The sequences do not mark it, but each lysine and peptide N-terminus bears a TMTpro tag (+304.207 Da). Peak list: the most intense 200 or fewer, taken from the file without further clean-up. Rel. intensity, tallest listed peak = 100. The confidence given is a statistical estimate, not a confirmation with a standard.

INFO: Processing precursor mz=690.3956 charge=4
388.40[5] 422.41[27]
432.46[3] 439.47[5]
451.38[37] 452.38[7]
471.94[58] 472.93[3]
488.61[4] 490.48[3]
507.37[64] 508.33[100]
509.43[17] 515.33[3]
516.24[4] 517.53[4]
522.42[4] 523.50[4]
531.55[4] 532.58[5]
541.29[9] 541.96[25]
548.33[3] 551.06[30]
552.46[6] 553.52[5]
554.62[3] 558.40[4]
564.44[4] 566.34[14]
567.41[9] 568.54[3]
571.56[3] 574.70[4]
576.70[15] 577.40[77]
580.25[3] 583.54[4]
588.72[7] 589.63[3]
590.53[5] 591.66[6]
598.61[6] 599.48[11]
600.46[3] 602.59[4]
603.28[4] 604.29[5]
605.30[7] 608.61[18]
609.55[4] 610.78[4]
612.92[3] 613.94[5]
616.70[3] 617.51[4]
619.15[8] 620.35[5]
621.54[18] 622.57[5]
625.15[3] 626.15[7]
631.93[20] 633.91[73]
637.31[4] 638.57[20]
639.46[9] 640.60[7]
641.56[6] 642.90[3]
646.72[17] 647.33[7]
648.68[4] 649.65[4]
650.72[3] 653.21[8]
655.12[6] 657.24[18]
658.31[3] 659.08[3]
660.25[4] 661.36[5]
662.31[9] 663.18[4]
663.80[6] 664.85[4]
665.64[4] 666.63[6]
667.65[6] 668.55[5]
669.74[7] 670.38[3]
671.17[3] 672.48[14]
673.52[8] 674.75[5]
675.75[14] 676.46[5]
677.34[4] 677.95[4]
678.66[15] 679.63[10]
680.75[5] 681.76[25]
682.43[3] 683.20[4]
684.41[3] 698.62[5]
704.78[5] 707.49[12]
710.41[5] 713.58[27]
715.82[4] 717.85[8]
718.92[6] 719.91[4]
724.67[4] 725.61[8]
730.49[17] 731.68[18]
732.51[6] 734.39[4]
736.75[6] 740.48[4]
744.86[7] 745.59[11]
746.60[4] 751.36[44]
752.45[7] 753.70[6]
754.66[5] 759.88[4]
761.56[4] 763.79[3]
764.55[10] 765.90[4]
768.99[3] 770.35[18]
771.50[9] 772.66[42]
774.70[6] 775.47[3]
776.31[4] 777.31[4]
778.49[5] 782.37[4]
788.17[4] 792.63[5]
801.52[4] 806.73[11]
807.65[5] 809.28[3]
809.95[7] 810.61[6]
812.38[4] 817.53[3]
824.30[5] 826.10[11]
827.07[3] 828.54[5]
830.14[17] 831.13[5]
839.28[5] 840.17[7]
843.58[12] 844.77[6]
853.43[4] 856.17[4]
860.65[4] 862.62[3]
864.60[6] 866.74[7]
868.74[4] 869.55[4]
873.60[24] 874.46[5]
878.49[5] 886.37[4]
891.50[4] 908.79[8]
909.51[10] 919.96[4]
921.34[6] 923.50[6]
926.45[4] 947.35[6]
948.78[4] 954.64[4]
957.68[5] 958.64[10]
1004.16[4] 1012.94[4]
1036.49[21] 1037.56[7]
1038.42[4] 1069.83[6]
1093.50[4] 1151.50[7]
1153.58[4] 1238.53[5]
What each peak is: 451.38 (y1+ +K) | 508.33 (y2+ +G) | 621.54 (y3+ +L) | 772.66 (y11++) | 830.14 (y12++ +D) | 873.60 (y13++ +S) | 958.64 (y15++ +VA) | 730.49 (b4+) | 843.58 (b5+ +I) | 471.94 (b6++ +V) | 507.37 (b7++ +A) | 657.24 (b10++ +SDP) | 452.38 (y1+ M+1) | 509.43 (y2+ M+1) | 622.57 (y3+ M+1) | 844.77 (b5+ M+1)
Candidates:
1) LIAQIVASDPDFYSEAILGK	confident
Modified residues: only the fixed ones
Chemical formula: C115[13C]14H206N24[15N]4O37
Theoretical neutral mass: 2757.5450 Da
Mass error: +3.0 ppm
Cleavages seen: 10 of 19
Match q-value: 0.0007
Source protein: Ubiquitin thioesterase OTU1 (YOD1, Q5VVQ6)
Species: Homo sapiens
Residues the ladder does not order: L1-Q4, D11-I17

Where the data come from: The sample was taken from Homo sapiens. The sample: strain: HEK293T; material: cultured cells; extract: AHA-labelled newly synthesized proteins, streptavidin enrichment. Protein cleavage by trypsin. Fragmentation by CID; spectra measured on Orbitrap Fusion Lumos. Fragment m/z values are accurate only to about 0.5.